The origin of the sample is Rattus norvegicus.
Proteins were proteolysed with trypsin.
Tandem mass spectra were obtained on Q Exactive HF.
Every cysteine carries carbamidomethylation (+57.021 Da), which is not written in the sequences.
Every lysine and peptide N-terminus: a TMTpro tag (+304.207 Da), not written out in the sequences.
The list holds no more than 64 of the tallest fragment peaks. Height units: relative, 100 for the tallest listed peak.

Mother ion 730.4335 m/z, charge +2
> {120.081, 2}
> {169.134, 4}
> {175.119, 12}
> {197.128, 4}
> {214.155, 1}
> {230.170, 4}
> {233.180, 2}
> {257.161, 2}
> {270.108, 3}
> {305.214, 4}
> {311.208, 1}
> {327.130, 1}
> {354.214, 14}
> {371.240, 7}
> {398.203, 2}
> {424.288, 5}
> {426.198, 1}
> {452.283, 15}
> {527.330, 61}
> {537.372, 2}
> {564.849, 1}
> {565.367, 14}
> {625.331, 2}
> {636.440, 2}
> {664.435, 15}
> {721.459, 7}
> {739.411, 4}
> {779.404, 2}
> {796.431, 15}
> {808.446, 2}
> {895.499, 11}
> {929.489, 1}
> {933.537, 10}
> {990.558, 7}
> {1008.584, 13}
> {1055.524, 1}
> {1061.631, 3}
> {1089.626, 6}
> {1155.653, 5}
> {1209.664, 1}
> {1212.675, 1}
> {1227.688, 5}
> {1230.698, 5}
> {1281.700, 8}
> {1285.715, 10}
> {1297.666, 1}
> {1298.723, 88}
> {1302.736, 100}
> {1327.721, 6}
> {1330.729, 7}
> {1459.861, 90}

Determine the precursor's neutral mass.
The value is 1458.852 Da, the product of (m/z − 1.00728) and 2.

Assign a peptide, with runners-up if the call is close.
  FLVGPDGVPVR | 99%

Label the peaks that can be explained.
120.081  imm F
175.119  y1
257.161  y2-NH3
270.108  internal GPD
305.214  intact tag
327.130  internal GPDG
354.214  y3-NH3
371.240  y3
424.288  a1
452.283  b1
527.330  y5
537.372  a2
565.367  b2
625.331  y6-NH3
636.440  a3
664.435  b3
721.459  b4
739.411  y7
779.404  y8-NH3
796.431  y8
895.499  y9
933.537  b6
990.558  b7
1008.584  y10
1061.631  a8
1089.626  b8
1459.861  parent

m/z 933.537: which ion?
m/z: 933.537 | Ion: b6 | Description: the first 6 residues (FLVGPD), charge 1+

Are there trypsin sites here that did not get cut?
Missed cleavages: none.